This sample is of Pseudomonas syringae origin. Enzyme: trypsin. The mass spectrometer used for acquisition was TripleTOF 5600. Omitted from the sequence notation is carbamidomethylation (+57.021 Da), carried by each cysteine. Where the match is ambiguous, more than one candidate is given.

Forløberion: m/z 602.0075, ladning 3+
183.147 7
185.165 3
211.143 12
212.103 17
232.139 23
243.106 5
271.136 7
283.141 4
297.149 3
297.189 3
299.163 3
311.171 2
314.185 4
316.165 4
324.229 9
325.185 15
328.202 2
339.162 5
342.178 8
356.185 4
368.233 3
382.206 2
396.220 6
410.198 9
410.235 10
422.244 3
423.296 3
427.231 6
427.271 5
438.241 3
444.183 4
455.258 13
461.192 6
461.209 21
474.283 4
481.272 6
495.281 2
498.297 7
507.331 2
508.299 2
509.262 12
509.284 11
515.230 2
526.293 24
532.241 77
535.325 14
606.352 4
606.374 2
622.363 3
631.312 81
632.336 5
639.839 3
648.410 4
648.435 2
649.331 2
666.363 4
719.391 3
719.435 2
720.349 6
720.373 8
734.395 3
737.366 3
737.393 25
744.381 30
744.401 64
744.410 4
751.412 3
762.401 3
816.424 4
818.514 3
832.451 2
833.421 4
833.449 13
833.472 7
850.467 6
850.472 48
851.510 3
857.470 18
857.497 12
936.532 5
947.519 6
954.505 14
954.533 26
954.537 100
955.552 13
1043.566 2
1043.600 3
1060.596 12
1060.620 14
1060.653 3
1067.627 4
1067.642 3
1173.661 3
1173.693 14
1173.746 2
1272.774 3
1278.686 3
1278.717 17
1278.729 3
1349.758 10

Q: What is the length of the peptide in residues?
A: The peptide has 18 residues.

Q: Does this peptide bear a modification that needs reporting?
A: None to report.

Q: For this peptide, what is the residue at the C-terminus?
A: It is arginine (R).

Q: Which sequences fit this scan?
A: VGNALAPNLPILVANDGR (99%)

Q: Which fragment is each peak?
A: 232.139 y2, 461.209 y4, 532.241 y5, 631.312 y6, 316.165 y6++, 744.401 y7, 857.497 y8, 954.537 y9, 1067.627 y10, 1278.717 y12, 1349.758 y13, 271.136 b3, 342.178 b4, 455.258 b5, 526.293 b6, 737.393 b8, 850.472 b9, 947.519 b10, 1060.620 b11, 1173.693 b12, 1272.774 b13, 444.183 y4-NH3, 515.230 y5-NH3, 936.532 y9-H2O, 666.363 y13-H2O++, 438.241 b5-NH3, 509.262 b6-NH3, 719.391 b8-H2O, 720.373 b8-NH3, 832.451 b9-H2O, 833.449 b9-NH3, 1043.600 b11-NH3, 183.147 int LP-CO, 211.143 int LP, 212.103 int PN, 243.106 int GNA, 283.141 int APN, 324.229 int LPI, 325.185 int PNL, 423.296 int PILV, 535.325 int PNLPI, 648.410 int PNLPIL